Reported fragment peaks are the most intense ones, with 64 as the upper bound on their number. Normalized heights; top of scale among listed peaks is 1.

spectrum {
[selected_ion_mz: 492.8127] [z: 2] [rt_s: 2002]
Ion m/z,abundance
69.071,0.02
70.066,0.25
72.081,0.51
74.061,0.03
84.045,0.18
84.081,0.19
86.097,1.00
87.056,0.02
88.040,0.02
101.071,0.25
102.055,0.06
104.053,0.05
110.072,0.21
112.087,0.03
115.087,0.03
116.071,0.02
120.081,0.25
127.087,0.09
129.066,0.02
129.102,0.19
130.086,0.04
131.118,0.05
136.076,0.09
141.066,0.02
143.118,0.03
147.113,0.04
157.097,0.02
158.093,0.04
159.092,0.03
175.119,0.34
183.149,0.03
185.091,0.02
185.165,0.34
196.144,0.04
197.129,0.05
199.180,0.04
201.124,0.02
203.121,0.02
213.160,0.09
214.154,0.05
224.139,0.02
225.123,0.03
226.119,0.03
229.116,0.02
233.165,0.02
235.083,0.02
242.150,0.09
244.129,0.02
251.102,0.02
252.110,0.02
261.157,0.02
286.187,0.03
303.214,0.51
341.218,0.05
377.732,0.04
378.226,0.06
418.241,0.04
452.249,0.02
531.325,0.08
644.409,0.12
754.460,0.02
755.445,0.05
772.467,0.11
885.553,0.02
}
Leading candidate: VAAVKDLIR
How sure: 55%
Other possibilities: VLQDRLLK - 10%
The fragments do not clearly separate these candidates.
Ion assignments, assuming the first: 72.081 [imm V] | 84.081 [imm K-NH3] | 86.097 [imm L/I] | 88.040 [imm D] | 112.087 [imm R-NH3] | 143.118 [a(2)] | 158.093 [y(1)-NH3] | 175.119 [y(1)] | 214.154 [a(3)] | 224.139 [b(3)-H2O] | 242.150 [b(3)] | 341.218 [b(4)] | 644.409 [y(5)] | 885.553 [y(8)]

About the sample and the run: Proteolysis was carried out with trypsin. The data were collected using HCD fragmentation.